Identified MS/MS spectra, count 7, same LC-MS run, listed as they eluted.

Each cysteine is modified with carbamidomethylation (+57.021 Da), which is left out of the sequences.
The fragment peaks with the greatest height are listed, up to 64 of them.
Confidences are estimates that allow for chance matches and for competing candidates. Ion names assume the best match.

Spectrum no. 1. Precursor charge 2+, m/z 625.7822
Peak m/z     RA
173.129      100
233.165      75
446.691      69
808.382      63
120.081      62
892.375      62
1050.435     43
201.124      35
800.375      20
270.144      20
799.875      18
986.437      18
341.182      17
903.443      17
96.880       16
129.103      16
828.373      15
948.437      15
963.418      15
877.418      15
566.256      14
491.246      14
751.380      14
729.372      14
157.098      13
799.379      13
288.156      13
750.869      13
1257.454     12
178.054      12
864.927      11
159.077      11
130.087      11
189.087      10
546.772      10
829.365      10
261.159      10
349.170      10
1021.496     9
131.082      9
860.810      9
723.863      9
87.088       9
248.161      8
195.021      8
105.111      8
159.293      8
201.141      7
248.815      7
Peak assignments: {"y7": 892.38, "y7 2+": 446.69, "y8 +A": 963.42, "y9 +S": 1050.44, "b2 +SI": 201.12, "b3 +S": 288.16, "y1-H2O": 129.10, "y1-NH3": 130.09, "y7-CH4SO": 828.37, "b3-H2O": 270.14, "b4-H2O": 341.18, "a2": 173.13}
Interpretation: SISAPM(+15.99)ENEEK (fairly confident)
Modified residues: oxidation on M6
Order taken from the database: S1-I2, P5-K11

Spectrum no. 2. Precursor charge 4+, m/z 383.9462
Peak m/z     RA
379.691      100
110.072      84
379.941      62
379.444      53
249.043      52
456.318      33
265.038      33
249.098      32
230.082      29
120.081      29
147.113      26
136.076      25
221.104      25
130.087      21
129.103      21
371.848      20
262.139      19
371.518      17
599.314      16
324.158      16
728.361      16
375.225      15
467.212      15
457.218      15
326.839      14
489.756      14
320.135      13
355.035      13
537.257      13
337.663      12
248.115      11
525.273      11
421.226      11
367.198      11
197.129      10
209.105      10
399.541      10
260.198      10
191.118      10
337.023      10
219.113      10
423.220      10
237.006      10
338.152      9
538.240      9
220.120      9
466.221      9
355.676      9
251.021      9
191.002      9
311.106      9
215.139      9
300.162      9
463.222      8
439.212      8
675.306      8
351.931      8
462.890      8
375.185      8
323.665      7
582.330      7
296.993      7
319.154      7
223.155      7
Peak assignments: {"y1 +K": 147.11, "y2 +D": 262.14, "y3 +L": 375.23, "y5 +SH": 599.31, "y5 2+": 300.16, "y6 +E": 728.36, "y7 2+ +I": 421.23, "y8 2+ +H": 489.76, "y8 3+": 326.84, "y9 2+ +A": 525.27, "y10 3+ +F": 399.54, "y11 3+ +A": 423.22, "y12 4+ +H": 351.93, "b12 3+": 462.89, "y1-H2O": 129.10, "y1-NH3": 130.09, "y6-H2O 2+": 355.68, "b2-H2O": 248.12, "b2-NH3": 249.10, "b3-H2O": 319.15, "b3-NH3": 320.14, "b4-H2O": 466.22, "b5-H2O": 537.26, "b5-NH3": 538.24, "b6-NH3": 675.31, "b6-H2O 2+": 337.66, "b6-NH3 2+": 338.15, "prec-H2O 4+": 379.44, "prec-NH3 4+": 379.69, "int. AF-CO": 191.12, "int. HA": 209.11, "int. AF": 219.11, "imm(H)": 110.07, "imm(F)": 120.08, "prec-NH3 4+ isotope": 379.94, "b12 3+ isotope": 463.22}
Interpretation: QHAFAHIESHLDK (confident)
Modified residues: none
Order taken from the database: S9-H10

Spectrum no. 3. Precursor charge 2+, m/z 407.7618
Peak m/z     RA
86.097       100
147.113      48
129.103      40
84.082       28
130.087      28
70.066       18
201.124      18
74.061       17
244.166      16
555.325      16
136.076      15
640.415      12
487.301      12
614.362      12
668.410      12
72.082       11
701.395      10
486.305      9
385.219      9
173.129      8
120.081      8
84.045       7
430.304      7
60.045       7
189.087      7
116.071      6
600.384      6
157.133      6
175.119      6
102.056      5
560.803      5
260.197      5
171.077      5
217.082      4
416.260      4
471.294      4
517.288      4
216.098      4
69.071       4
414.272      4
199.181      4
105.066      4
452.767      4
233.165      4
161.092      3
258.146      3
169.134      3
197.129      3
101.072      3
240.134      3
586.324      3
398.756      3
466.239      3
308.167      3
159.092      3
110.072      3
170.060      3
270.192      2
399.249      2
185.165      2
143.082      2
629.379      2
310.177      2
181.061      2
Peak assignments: {"y1 +K": 147.11, "y2 +L": 260.20, "y4 +LG": 430.30, "b2 +LR": 270.19, "b3 +D": 385.22, "b5 +LG": 555.33, "b6 +L": 668.41, "y1-H2O": 129.10, "y1-NH3": 130.09, "a6": 640.42, "prec-H2O 2+": 398.76, "prec-NH3 2+": 399.25, "imm(K-NH3)": 84.08, "imm(L/I)": 86.10}
Interpretation: LRDLGLK (fairly confident)
Modified residues: none
Order taken from the database: L1-R2, L4-G5

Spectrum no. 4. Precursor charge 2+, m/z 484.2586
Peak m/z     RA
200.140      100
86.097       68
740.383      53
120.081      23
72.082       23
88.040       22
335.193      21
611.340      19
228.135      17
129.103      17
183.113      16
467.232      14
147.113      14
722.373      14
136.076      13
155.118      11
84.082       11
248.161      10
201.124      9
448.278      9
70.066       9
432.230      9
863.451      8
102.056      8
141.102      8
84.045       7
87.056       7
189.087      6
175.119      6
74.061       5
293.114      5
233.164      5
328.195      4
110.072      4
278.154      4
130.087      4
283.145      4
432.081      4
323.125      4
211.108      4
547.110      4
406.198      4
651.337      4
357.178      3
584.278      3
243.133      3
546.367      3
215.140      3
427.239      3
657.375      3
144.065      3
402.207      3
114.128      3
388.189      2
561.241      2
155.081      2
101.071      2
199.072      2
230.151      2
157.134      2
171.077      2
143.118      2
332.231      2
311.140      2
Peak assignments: {"y1 +K": 147.11, "y2 +T": 248.16, "y3 +S": 335.19, "y4 +L": 448.28, "y5 +Y": 611.34, "y6 +E": 740.38, "y7 2+ +I": 427.24, "b2 +NI": 228.14, "b3 +E": 357.18, "y1-H2O": 129.10, "y1-NH3": 130.09, "y2-H2O": 230.15, "y6-H2O": 722.37, "b2-NH3": 211.11, "a1": 87.06, "a2": 200.14, "int. ST-H2O": 171.08, "int. LS-H2O": 183.11, "int. ST": 189.09, "int. LS": 201.12, "int. IE-CO": 215.14, "int. IE": 243.13, "int. EY": 293.11, "int. IEY-H2O": 388.19, "int. IEY": 406.20, "imm(T)": 74.06, "imm(E-H2O)": 84.05, "imm(K-NH3)": 84.08, "imm(L/I)": 86.10, "imm(E)": 102.06, "imm(Y)": 136.08}
Interpretation: NIEYLSTK (confident)
Modified residues: none
Order taken from the database: none

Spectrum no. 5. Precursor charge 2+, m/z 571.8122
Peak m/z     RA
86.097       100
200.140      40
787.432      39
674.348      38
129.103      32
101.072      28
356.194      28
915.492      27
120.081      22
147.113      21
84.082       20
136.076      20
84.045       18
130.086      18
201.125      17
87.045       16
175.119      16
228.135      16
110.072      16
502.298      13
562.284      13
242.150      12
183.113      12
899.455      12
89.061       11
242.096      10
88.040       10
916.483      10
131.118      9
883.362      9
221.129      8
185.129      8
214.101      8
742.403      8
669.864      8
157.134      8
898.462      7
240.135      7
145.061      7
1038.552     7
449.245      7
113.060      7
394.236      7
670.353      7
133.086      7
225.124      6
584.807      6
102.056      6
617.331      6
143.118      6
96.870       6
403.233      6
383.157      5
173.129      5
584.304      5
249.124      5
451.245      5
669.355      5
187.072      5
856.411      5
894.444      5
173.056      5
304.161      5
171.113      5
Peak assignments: {"y1 +R": 175.12, "y2 +E": 304.16, "y3 +V": 403.23, "y4 +V": 502.30, "y5 +D": 617.33, "y6 +G": 674.35, "y7 +I": 787.43, "y8 +Q": 915.49, "b2 +NL": 228.14, "b3 +Q": 356.19, "y8-NH3": 898.46, "y8-H2O 2+": 449.25, "a2": 200.14, "int. IG-CO": 143.12, "int. GD-CO": 145.06, "int. IG": 171.11, "int. GD": 173.06, "int. LQ": 242.15, "imm(E-H2O)": 84.05, "imm(L/I)": 86.10, "imm(D)": 88.04, "imm(Q)": 101.07, "imm(E)": 102.06}
Interpretation: NLQIGDVVER (confident)
Modified residues: none
Order taken from the database: N1-L2

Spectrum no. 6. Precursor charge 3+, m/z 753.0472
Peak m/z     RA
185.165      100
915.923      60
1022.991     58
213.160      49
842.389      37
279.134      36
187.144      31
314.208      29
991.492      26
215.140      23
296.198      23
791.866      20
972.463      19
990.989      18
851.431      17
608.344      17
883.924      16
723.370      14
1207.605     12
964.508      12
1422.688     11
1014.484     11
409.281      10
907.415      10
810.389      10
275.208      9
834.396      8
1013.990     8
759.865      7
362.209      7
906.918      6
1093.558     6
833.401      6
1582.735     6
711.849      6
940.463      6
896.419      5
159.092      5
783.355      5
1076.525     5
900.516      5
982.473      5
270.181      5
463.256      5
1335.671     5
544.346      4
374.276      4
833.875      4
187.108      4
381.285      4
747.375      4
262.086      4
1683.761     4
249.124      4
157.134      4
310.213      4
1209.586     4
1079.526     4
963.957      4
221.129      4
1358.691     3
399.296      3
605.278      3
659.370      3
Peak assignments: {"y2 +KK": 275.21, "y3 +V": 374.28, "y5 +SM(+15.99)": 608.34, "y6 +D": 723.37, "y7 +Q": 851.43, "y8 +L": 964.51, "y9 +E": 1093.56, "y10 +N": 1207.61, "y11 +Q": 1335.67, "y12 +S": 1422.69, "y12 2+": 711.85, "y13 +C": 1582.74, "y13 2+": 791.87, "y14 +T": 1683.76, "y14 2+": 842.39, "y15 2+ +F": 915.92, "y16 2+ +L": 972.46, "y17 2+ +T": 1022.99, "y18 2+ +I": 1079.53, "b2 +VI": 213.16, "b3 +T": 314.21, "y5-CH4SO": 544.35, "y6-CH4SO": 659.37, "y7-NH3": 834.40, "y8-CH4SO": 900.52, "y9-NH3": 1076.53, "y12-CH4SO": 1358.69, "y13-CH4SO 2+": 759.87, "y13-NH3 2+": 783.36, "y14-CH4SO 2+": 810.39, "y14-NH3 2+": 833.88, "y15-CH4SO 2+": 883.92, "y15-H2O 2+": 906.92, "y15-NH3 2+": 907.42, "y16-CH4SO 2+": 940.46, "y16-NH3 2+": 963.96, "y17-CH4SO 2+": 990.99, "y17-H2O 2+": 1013.99, "y17-NH3 2+": 1014.48, "b3-H2O": 296.20, "b4-H2O": 409.28, "a2": 185.17, "prec-NH3 3+": 747.38, "int. IT-CO": 187.14, "int. IT": 215.14, "int. FT-CO": 221.13, "int. FT": 249.12, "int. TC": 262.09, "int. TLF": 362.21, "int. TLFT": 463.26, "y17-CH4SO 2+ isotope": 991.49}
Interpretation: VITLFTCSQNELQDSM(+15.99)VKK (confident)
Modified residues: oxidation on M16
Order taken from the database: S15-M16

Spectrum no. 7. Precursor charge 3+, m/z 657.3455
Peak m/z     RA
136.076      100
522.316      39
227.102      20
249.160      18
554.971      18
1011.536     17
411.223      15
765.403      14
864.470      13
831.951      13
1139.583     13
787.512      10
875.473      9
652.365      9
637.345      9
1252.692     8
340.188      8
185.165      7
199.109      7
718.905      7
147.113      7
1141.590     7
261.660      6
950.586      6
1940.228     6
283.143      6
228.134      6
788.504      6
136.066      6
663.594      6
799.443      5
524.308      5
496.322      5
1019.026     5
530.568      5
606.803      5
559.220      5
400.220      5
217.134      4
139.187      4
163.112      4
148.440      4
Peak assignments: {"y4": 522.32, "y4 2+": 261.66, "y5 +D": 637.35, "y6 +Q": 765.40, "y7 +V": 864.47, "y8 +F": 1011.54, "y9 +Q": 1139.58, "y10 +L": 1252.69, "y12 2+ +IA": 718.91, "y14 2+ +PE": 831.95, "y14 3+": 554.97, "int. PE-CO": 199.11, "int. PE": 227.10, "int. VQ": 228.13, "int. PEI": 340.19, "int. PEIA": 411.22, "int. PEIAL": 524.31, "int. PEIALQ": 652.37, "imm(Y)": 136.08}
Interpretation: SGYPEIALQFVQDPHIR (confident)
Modified residues: none
Order taken from the database: S1-Y3, P4-E5, I6-A7, P14-R17

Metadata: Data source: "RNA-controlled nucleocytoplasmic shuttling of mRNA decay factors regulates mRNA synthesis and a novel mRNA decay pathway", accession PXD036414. This sample is of Saccharomyces cerevisiae origin. The study asks how nucleocytoplasmic shuttling of the yeast mRNA decay factor Xrn1, imported by the karyopherin Kap120 through two nuclear localization sequences, controls mRNA synthesis and decay. Proteomics runs profile the interactome of FLAG-tagged Xrn1 purified from yeast. The peptides result from digestion with trypsin. The peptide ions were fragmented by HCD; the mass spectrometer was Q Exactive.